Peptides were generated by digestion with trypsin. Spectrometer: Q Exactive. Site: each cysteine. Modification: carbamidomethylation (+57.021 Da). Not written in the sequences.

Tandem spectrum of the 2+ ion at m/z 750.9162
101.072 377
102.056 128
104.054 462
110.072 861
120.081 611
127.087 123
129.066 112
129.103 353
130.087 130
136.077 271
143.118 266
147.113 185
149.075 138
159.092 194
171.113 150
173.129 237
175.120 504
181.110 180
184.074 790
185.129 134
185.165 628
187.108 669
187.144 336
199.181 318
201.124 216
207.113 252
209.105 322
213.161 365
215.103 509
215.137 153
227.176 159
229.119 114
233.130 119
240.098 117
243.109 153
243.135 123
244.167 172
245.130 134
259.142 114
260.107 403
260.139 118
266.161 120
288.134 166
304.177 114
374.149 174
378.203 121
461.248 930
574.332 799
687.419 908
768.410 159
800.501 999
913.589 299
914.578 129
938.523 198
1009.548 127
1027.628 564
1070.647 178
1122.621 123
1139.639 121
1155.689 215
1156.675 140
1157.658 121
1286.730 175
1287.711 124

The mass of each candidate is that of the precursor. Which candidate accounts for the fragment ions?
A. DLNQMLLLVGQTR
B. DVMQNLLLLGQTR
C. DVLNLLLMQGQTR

Option: B; peptide: DVMQNLLLLGQTR.

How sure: 99%
Peak annotations: immonium Q 101.072, immonium M 104.054, y1+ 175.120, a2+ 187.108, b2+ 215.103, y2-NH3+ 259.142, int(MQN) 374.149, y4+ 461.248, y5+ 574.332, y6+ 687.419, y7+ 800.501, y8+ 913.589, y9+ 1027.628, y10+ 1155.689, y11+ 1286.730